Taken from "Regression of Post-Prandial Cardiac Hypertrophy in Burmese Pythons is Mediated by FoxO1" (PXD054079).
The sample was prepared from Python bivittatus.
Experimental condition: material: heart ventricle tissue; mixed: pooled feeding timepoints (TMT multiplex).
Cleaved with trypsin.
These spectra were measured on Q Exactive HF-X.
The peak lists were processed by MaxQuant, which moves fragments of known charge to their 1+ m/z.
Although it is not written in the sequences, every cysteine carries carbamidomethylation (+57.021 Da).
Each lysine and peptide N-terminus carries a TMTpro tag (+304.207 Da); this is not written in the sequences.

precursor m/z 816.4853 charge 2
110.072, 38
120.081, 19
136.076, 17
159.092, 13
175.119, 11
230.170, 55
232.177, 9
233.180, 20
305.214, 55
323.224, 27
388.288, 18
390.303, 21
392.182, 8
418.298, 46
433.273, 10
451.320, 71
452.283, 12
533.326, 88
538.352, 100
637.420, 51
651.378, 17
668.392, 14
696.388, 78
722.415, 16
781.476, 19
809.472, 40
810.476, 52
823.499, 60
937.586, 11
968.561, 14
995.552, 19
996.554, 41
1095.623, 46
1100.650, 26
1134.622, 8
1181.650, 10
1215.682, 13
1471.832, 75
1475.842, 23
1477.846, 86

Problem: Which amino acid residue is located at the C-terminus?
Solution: Lysine, symbol K.

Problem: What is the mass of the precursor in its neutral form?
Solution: 1630.956 Da, which is the difference m/z − 1.00728 multiplied by 2.

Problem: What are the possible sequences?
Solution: LDYLWVSK
Probability: 0.99

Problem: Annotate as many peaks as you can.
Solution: [(538.352, "y2"), (533.326, "b2"), (696.388, "b3"), (451.320, "y1"), (823.499, "y4"), (305.214, "intact tag"), (637.420, "y3"), (418.298, "b1"), (809.472, "b4"), (390.303, "a1"), (995.552, "b5"), (781.476, "a4"), (136.076, "immonium Y"), (668.392, "a3"), (159.092, "immonium W"), (1181.650, "b7"), (392.182, "internal DYL")]

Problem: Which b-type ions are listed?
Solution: b1, b2, b3, b4, b5 and b7.